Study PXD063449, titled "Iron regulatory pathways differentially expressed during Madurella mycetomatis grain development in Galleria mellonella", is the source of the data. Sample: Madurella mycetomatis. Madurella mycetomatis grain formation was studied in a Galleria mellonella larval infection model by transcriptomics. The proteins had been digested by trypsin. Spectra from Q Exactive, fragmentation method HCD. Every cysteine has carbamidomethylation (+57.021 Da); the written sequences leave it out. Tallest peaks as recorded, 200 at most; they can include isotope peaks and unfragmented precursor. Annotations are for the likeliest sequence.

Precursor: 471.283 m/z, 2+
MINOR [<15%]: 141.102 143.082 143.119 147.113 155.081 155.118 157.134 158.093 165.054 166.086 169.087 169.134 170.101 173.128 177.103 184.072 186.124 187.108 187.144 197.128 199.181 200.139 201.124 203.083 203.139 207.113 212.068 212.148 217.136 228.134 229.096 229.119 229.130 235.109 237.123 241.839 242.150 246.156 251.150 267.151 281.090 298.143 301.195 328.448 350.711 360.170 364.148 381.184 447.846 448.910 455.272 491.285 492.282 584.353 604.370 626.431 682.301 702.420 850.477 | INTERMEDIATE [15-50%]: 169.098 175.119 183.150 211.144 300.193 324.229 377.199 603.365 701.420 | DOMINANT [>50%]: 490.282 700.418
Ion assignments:
143.082  b2
158.093  y1-NH3
169.134  internal VP-CO
175.119  y1
183.150  internal PL-CO
197.128  internal VP
203.083  internal MA
211.144  internal PL
212.148  internal PL isotope
229.130  y2-NH3
242.150  b3
246.156  y2
324.229  internal PLL
350.711  y6++
360.170  y3-NH3
377.199  y3
455.272  internal PLLM
490.282  y4
491.285  y4 isotope
603.365  y5
604.370  y5 isotope
700.418  y6
701.420  y6 isotope
702.420  y6 2nd isotope
Proposed peptides:
1. AAVPLLMAR (99%)
PTMs: none; Theoretical neutral mass: 940.5528 Da; Intensity explained: 66%; Bond coverage: 7 of 8; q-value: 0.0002; From protein: Large ribosomal subunit protein uL4 C-terminal domain-containing protein (MMYC01_208991, A0A175VVY8); Protein positions: 131-139; Protein's organism: Madurella mycetomatis; Measured neutral mass: 940.551 Da; Termini: one end was not made by the enzyme